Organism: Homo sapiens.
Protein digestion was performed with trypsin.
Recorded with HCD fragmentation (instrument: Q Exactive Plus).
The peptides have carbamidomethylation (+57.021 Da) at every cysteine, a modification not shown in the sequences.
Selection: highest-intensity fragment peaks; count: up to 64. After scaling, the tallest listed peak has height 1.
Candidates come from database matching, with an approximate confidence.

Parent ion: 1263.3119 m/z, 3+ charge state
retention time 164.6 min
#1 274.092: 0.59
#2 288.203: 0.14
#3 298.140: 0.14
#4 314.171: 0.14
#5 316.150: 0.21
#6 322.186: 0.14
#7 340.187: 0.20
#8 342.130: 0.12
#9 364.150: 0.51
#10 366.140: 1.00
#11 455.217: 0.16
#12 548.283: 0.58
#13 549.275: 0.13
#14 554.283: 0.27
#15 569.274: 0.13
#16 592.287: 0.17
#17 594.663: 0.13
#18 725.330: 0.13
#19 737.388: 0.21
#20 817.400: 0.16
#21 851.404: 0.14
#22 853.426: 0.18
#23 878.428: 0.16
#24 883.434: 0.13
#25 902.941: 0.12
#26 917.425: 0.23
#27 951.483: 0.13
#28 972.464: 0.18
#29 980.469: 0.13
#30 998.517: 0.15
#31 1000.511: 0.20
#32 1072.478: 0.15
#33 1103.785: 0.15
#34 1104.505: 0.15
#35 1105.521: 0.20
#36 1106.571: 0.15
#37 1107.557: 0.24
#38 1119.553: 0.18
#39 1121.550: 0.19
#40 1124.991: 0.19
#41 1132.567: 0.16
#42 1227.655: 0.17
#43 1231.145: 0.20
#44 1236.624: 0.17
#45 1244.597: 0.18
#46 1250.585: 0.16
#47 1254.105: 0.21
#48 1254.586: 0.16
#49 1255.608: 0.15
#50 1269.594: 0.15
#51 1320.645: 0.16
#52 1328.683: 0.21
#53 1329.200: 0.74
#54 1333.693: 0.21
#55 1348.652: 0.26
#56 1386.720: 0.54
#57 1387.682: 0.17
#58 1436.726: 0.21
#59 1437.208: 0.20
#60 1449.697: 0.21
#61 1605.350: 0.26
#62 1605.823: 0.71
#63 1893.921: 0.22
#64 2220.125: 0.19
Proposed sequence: not identified